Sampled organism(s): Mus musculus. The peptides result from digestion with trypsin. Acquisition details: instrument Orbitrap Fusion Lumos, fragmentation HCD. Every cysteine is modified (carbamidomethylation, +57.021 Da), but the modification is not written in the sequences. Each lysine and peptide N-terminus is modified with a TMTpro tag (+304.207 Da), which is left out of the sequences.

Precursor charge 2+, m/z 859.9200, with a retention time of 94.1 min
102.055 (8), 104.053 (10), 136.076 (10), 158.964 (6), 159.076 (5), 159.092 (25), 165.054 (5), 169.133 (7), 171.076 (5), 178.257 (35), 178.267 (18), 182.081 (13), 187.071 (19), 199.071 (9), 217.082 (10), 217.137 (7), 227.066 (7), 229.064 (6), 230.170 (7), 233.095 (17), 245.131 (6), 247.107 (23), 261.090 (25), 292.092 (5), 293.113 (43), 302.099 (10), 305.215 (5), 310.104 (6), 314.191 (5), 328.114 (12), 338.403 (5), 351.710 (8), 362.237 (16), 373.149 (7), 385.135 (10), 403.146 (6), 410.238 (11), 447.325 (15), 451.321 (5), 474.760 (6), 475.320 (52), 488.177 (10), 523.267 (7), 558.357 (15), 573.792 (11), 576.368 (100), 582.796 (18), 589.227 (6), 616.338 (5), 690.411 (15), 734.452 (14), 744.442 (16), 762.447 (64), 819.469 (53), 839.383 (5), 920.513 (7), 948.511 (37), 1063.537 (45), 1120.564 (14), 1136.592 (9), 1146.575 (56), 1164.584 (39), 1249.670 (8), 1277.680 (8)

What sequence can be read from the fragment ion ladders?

For precursor m/z 859.9200 and charge 2+: neutral mass 1717.825 Da.

The b ladder begins at 1.007 (a proton) and is read from the N-terminus:
b1 362.237: +361.230 = G with the terminal +304.21
b2 475.320: +113.083 = L/I
b3 576.368: +101.048 = T
b4 762.447: +186.079 = W
b5 819.469: +57.022 = G
b6 948.511: +129.042 = E
b7 1063.537: +115.026 = D
b8 1164.584: +101.047 = T
b9 1277.680: +113.096 = L/I
Interval from the last b ion to the full peptide (MH+ less H2O): 423.14 = a gap, not read here

Putting the steps together: GLTWGEDTL{423.14}. This is not a full sequence. Mass does not tell L from I, so L stands for either.

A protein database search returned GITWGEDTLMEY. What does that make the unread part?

MEY accounts for the 423.14 gap (calc. 423.146).
Total: 1717.819 Da calculated, 1717.825 Da from the precursor.

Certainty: high, 99%
Annotation:
- E immonium, 102.055
- M immonium, 104.053
- Y immonium, 136.076
- int GE-28, 159.076
- W immonium, 159.092
- y1, 182.081
- int GE, 187.071
- int DT-18, 199.071
- int DT, 217.082
- int LM-28, 217.137
- int ME-28, 233.095
- int LM, 245.131
- int ME, 261.090
- y2-18, 293.113
- int GED, 302.099
- intact tag, 305.215
- b1, 362.237
- int WGE, 373.149
- int GEDT, 403.146
- a2, 447.325
- b2, 475.320
- int WGED, 488.177
- b3-18, 558.357
- b3, 576.368
- a4, 734.452
- b4-18, 744.442
- b4, 762.447
- b5, 819.469
- a6, 920.513
- b6, 948.511
- b7, 1063.537
- a8, 1136.592
- b8-18, 1146.575
- b8, 1164.584
- a9, 1249.670
- b9, 1277.680